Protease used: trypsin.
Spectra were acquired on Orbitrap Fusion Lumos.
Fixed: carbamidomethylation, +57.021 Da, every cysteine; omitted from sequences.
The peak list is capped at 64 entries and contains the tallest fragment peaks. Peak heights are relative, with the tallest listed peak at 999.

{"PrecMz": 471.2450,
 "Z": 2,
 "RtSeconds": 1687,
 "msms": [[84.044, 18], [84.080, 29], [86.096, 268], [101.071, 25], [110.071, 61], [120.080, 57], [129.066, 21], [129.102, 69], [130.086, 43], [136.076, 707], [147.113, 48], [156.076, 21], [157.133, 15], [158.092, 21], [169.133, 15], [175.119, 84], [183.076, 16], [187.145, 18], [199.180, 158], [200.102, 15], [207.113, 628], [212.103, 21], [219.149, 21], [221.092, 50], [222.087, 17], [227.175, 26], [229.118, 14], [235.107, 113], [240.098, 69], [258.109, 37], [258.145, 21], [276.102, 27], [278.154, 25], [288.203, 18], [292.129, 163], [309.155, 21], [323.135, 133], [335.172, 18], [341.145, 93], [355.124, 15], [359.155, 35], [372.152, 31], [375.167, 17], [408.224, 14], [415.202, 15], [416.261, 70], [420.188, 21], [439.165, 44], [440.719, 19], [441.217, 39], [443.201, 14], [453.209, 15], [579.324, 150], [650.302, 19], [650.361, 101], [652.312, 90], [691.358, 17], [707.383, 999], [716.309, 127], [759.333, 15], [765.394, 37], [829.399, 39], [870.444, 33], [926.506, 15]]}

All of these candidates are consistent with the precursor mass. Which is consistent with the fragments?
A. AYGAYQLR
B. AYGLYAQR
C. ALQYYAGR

A. For the b and y ions, the match counts are 9 for A, 6 for B and 2 for C.

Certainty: 99%
Matched peaks:
| m/z | ion |
|---|---|
| 175.119 | y1 +R |
| 288.203 | y2 +L |
| 416.261 | y3 +Q |
| 579.324 | y4 +Y |
| 650.361 | y5 +A |
| 707.383 | y6 +G |
| 870.444 | y7 +Y |
| 235.107 | b2 +AY |
| 292.129 | b3 +G |
| 158.092 | y1-NH3 |
| 207.113 | a2 |
| 129.066 | internal-GA |
| 221.092 | internal-YG |
| 420.188 | internal-GAYQ |
| 84.044 | immonium Q-NH3 |
| 86.096 | immonium L/I |
| 101.071 | immonium Q |
| 136.076 | immonium Y |